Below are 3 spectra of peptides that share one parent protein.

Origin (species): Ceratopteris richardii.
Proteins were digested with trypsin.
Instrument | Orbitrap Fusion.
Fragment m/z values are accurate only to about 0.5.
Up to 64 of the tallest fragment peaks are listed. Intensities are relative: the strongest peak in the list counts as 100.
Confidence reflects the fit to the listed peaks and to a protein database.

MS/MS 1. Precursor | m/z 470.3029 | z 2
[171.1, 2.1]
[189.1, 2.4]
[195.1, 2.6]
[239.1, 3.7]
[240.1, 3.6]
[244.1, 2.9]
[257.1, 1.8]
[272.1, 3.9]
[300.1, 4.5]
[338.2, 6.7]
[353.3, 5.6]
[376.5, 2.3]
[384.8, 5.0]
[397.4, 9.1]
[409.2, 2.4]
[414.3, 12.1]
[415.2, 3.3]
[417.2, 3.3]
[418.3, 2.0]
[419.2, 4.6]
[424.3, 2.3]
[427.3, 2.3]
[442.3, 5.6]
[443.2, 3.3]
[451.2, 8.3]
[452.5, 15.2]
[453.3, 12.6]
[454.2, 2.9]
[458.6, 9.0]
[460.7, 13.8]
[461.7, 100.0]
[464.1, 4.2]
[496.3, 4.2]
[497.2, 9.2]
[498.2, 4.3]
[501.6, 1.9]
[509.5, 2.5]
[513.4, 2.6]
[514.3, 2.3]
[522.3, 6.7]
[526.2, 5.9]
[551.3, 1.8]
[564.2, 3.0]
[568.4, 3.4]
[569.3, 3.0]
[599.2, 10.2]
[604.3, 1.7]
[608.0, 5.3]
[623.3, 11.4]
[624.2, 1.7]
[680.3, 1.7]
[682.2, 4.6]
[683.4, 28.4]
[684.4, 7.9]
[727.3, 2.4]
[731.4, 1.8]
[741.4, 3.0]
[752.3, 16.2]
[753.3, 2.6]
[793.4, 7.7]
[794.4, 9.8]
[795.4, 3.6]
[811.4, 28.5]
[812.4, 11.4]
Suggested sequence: KQGIVPGIK (secure, 99%)
Ions assigned: precursor-H2O(2+) 461.7, y(8) 811.4, y(7) 683.4, y(4) 414.3, b(6) 623.3, y(8) isotope 812.4, y(8)-NH3 794.4, y(7) isotope 684.4, b(5) 526.2, y(3)-NH3 300.1, y(5)-NH3 496.3, b(2)-H2O 239.1, y(8)-NH3 isotope 795.4, y(4) isotope 415.2, y(5) 513.4, b(4)-H2O 409.2, b(4) 427.3, b(2) 257.1, b(7) 680.3, b(6) isotope 624.2

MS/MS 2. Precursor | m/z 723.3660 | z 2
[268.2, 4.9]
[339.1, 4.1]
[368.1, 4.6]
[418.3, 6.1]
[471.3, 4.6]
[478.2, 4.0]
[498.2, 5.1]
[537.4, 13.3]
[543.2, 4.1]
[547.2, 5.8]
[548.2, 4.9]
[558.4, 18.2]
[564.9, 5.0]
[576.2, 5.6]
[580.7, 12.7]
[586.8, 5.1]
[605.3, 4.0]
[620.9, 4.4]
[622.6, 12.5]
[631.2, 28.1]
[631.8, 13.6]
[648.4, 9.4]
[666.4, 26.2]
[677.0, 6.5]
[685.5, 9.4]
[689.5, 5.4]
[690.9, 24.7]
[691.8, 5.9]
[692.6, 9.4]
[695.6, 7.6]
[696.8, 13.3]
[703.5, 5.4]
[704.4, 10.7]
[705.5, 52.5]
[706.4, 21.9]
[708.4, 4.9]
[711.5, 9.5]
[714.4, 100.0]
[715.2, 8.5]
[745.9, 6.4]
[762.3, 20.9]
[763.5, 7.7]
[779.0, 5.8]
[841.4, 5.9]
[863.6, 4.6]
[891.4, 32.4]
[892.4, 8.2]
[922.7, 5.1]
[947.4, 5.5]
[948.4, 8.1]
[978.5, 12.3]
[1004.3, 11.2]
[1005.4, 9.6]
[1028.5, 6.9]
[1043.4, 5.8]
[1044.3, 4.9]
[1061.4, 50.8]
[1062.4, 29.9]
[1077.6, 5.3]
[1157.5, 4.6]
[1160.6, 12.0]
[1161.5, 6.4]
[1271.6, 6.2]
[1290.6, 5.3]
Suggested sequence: LATVGLENTEENR (secure, 99%)
Ions assigned: precursor-H2O(2+) 714.4, y(9) 1061.4, y(7) 891.4, y(9) isotope 1062.4, b(7)-H2O 666.4, y(6) 762.3, y(11)(2+) 631.8, b(6)-H2O 537.4, y(10)(2+) 580.7, y(10) 1160.6, y(8) 1004.3, y(5) 648.4, y(7) isotope 892.4, b(10) 1028.5, y(10) isotope 1161.5, b(12) 1271.6, y(3) 418.3, y(4) 547.2, y(9)-H2O 1043.4, b(3)-H2O 268.2, b(11) 1157.5

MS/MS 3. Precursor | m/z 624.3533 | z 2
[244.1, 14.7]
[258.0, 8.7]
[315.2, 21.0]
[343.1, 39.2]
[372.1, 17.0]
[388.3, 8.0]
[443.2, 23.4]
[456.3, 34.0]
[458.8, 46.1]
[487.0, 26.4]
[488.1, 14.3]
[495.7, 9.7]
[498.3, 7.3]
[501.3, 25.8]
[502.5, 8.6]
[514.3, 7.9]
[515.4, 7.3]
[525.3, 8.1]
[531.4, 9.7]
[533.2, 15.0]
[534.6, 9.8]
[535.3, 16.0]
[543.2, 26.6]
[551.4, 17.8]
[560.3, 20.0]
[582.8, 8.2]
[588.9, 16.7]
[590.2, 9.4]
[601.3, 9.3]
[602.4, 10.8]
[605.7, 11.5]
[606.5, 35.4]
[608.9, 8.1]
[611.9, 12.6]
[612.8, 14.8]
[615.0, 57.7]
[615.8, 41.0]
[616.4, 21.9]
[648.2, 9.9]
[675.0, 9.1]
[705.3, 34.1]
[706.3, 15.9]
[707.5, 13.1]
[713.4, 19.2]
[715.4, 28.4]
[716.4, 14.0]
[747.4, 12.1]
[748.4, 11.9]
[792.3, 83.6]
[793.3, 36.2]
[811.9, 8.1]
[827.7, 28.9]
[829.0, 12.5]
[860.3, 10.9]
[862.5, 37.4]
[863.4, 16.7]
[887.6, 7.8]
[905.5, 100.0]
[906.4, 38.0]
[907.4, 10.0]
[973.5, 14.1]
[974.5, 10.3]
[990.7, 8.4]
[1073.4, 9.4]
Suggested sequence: AGEQFVDILKK (secure, 99%)
Ions assigned: precursor-H2O(2+) 615.0, y(7) 862.5, y(6) 715.4, y(4) 501.3, y(5) 616.4, y(9)(2+) 560.3, y(10)(2+) 588.9, y(7) isotope 863.4, b(5) 533.2, b(9) 973.5, y(6) isotope 716.4, b(7) 747.4, b(8) 860.3, b(9) isotope 974.5, b(3) 258.0, y(4) isotope 502.5, y(8) 990.7, y(3) 388.3

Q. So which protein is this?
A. Fructose-bisphosphate aldolase (KP509_21G074600, A0A8T2SEK4).

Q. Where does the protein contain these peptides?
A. LATVGLENTEENR (83-95), AGEQFVDILKK (128-138), KQGIVPGIK (138-146).

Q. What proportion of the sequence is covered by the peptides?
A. Covered: 32 of 404 residues = 8%.